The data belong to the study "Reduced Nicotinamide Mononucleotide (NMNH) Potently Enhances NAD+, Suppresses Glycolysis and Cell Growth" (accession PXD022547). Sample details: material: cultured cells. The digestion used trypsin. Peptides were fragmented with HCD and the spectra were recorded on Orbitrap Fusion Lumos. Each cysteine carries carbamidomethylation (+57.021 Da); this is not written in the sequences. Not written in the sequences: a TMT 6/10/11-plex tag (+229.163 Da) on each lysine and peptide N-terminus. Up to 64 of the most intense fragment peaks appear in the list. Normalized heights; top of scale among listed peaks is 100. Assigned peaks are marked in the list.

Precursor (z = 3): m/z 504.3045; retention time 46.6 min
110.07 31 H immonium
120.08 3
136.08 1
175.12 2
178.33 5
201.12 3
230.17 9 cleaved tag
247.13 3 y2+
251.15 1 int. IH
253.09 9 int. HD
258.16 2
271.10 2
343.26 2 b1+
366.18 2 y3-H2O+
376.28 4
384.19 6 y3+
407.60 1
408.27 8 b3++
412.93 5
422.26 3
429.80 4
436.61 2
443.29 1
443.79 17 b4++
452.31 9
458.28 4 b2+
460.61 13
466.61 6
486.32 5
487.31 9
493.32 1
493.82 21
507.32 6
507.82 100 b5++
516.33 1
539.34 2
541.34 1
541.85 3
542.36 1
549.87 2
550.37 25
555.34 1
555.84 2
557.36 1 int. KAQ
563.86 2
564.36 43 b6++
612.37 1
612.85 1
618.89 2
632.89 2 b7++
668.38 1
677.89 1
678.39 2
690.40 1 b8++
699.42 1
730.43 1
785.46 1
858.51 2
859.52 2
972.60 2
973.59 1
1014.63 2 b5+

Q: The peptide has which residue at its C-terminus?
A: It is leucine or isoleucine (L/I).

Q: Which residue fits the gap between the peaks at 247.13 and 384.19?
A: gap=137.06; residue=histidine (H); residue mass=137.06

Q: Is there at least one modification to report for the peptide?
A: The answer is no.

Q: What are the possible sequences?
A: LDKAQIHDL, 0.99

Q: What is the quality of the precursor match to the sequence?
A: theoretical_mz=504.3046; error=-0.3 ppm.